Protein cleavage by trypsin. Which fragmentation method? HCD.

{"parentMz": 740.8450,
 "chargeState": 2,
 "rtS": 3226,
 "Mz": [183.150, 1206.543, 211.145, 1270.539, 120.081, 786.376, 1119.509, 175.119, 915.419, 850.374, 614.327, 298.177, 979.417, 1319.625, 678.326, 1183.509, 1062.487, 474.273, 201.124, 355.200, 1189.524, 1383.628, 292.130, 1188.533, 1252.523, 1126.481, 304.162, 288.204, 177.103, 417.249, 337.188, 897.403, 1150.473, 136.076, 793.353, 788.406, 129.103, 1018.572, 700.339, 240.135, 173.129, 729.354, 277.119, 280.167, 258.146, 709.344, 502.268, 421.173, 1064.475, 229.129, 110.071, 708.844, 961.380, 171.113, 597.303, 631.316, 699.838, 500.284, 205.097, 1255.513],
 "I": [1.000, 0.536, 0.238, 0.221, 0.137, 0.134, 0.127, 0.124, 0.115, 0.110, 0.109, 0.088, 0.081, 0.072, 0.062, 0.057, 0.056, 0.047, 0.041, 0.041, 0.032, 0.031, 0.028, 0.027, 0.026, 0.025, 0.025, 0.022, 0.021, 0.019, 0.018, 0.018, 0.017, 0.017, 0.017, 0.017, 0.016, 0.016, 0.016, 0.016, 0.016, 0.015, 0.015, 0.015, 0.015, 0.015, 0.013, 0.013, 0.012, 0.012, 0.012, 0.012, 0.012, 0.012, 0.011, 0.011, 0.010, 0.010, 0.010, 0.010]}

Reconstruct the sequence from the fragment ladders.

Precursor m/z = 740.8450, charge = 2+, neutral mass = 1479.675 Da.

From a start of water plus a proton (19.018), the y ions read from the C-terminal end:
y1 175.119: +156.101 = R
y2 304.162: +129.043 = E
y3 417.249: +113.087 = L/I
y5 678.326: +261.077 = possibly M(+15.99) + N
y6 793.353: +115.027 = D
y7 850.374: +57.021 = G
y8 979.417: +129.043 = E
y9 1126.481: +147.064 = F
y10 1183.509: +57.028 = G
y11 1270.539: +87.030 = S
y12 1383.628: +113.089 = L/I
Gap from the last y ion to MH+: 97.05 = P

Start at 1.007 (a proton) and follow the b series from the N-terminus:
b2 211.145: +210.138 = possibly L/I + P
b3 298.177: +87.032 = S
b4 355.200: +57.023 = G
b5 502.268: +147.068 = F
b6 631.316: +129.048 = E

These steps get as far as PLSGFEGD<gap 261.077>LER, leaving the gaps open. Any L could be I.

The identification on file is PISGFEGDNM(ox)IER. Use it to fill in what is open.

261.077: NM(ox), 261.078 by calculation
Its calculated mass is 1479.666 Da, and the precursor gives 1479.675.

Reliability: 0.90
Assignments:
120.081	imm(F)
173.129	int. IS-CO
175.119	y1
177.103	int. GF-CO
183.150	a2
201.124	int. IS
205.097	int. GF
211.145	b2
240.135	int. ISG-H2O
258.146	int. ISG
277.119	int. FE
280.167	b3-H2O
292.130	int. SGF
298.177	b3
304.162	y2
337.188	b4-H2O
355.200	b4
417.249	y3
421.173	int. SGFE
474.273	a5
500.284	y4-CH4SO
502.268	b5
614.327	y5-CH4SO
631.316	b6
678.326	y5
708.844	precursor-CH4SO++
709.344	precursor-CH4SO++ M+1
729.354	y6-CH4SO
786.376	y7-CH4SO
793.353	y6
850.374	y7
915.419	y8-CH4SO
979.417	y8
1062.487	y9-CH4SO
1119.509	y10-CH4SO
1126.481	y9
1183.509	y10
1206.543	y11-CH4SO
1252.523	y11-H2O
1270.539	y11
1319.625	y12-CH4SO
1383.628	y12